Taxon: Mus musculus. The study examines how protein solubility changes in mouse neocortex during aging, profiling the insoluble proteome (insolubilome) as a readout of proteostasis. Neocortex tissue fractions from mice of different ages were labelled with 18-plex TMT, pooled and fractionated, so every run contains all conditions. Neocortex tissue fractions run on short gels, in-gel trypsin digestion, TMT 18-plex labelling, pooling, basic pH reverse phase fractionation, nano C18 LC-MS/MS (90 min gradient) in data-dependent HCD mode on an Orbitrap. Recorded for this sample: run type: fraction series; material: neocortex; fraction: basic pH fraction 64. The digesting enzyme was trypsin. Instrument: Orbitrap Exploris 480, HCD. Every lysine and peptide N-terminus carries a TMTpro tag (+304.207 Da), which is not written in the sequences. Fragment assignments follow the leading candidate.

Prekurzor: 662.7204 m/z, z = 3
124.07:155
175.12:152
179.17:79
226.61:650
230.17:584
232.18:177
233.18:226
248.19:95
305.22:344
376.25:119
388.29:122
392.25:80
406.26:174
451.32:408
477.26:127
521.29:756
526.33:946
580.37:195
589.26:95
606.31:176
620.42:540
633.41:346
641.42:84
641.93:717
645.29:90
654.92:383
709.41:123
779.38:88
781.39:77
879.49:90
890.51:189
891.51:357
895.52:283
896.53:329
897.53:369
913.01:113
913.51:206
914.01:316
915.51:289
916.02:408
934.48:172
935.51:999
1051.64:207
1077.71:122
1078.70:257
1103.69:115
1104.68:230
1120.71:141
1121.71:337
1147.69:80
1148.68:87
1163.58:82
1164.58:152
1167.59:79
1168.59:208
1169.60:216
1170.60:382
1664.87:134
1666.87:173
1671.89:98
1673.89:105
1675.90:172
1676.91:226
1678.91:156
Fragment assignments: cleaved tag (305.22), b(1) (376.25), y(1) (451.32), b(4)(2+) (526.33), y(2) (580.37), y(3) (709.41), y(5) (935.51), b(4) (1051.64)
Rank 1: AKQDPEEEK
Match probability: 99%
PTMs: only the fixed ones | Formula: C68[13C]21H147N15[15N]6O28 | Calculated monoisotopic mass: 1985.1251 Da | Mass error: +7.2 ppm | Bonds covered: 5 of 8 | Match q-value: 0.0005 | Measured neutral mass: 1985.139 Da | Order not fixed by the main ion series: K2-D4, P5-E6